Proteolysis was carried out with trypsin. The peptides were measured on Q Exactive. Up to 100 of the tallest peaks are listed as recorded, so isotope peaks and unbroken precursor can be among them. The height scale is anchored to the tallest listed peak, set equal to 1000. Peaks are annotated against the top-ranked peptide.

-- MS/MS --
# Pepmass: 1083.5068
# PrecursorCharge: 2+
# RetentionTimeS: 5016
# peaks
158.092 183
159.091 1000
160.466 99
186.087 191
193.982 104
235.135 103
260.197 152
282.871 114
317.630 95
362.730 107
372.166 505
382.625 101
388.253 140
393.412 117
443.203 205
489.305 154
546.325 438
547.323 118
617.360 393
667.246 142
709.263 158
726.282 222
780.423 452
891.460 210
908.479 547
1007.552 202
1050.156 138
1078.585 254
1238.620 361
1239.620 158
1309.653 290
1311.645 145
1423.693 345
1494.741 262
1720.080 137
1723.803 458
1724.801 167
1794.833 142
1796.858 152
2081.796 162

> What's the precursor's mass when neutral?
2164.999 Da, which is the difference m/z − 1.00728 multiplied by 2.

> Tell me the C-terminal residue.
It is lysine (K).

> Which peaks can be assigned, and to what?
y2 = 260.197, y4 = 388.253, y5 = 489.305, y6 = 546.325, y7 = 617.360, y8 = 780.423, y9 = 908.479, y10 = 1007.552, y11 = 1078.585, y12 = 1238.620, y13 = 1309.653, y14 = 1423.693, y15 = 1494.741, y17 = 1723.803, y18 = 1794.833, b2 = 186.087, b3 = 372.166, b4 = 443.203, y9-NH3 = 891.460, b7-NH3 = 726.282, a2 = 158.092, W immonium = 159.091, y6 M+1 = 547.323, y12 M+1 = 1239.620, y17 M+1 = 1724.801

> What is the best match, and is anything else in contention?
NAWADNANAC[Carbamidomethyl]AVQYAGTGALK
Match probability: 99%

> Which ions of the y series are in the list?
y2, y4, y5, y6, y7, y8, y9, y10, y11, y12, y13, y14, y15, y17 and y18.